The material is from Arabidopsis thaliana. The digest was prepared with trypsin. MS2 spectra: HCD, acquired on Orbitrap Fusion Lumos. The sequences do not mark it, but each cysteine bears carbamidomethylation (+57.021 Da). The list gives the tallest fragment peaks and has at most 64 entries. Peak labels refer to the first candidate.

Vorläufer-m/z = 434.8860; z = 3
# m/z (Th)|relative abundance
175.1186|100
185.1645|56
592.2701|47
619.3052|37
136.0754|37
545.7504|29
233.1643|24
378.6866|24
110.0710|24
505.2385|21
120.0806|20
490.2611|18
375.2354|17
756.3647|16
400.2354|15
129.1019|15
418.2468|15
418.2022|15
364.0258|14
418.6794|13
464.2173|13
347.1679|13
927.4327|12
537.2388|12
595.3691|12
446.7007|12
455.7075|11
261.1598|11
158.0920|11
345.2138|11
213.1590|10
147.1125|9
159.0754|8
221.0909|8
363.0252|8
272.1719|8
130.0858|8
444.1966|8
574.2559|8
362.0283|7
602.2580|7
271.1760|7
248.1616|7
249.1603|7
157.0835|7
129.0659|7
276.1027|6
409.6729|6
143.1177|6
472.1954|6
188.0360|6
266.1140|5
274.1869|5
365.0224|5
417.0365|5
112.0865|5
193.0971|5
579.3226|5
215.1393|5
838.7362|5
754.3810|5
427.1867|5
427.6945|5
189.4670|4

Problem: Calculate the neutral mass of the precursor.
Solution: Neutral mass = 3 × (m/z − 1.00728) = 1301.636 Da.

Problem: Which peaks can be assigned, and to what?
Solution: {"110.0710": "Imm-H", "112.0865": "Imm-R-NH3", "136.0754": "Imm-Y", "158.0920": "y1-NH3+", "175.1186": "y1+", "185.1645": "a2+", "193.0971": "internal YG-CO", "213.1590": "b2+", "221.0909": "internal YG", "274.1869": "y2+", "375.2354": "y3+", "378.6866": "y6++", "427.1867": "y7-NH3++", "455.7075": "b8-H2O++", "464.2173": "y8++", "472.1954": "internal YGNH", "490.2611": "y4+", "537.2388": "y9-NH3++", "545.7504": "y9++", "619.3052": "y5+", "756.3647": "y6+", "927.4327": "y8+"}

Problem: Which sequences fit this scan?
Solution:
1. VIYGNHEDTVR 0.99

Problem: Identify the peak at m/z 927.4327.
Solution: The ion y8+ gives the peak at m/z 927.4327; it corresponds to the last 8 residues (GNHEDTVR), charge 1+.

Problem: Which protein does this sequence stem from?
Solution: Mitogen-activated protein kinase kinase 5 (MKK5, Q8RXG3), residues 100 to 110.

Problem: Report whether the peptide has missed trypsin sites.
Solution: Missed cleavages: none.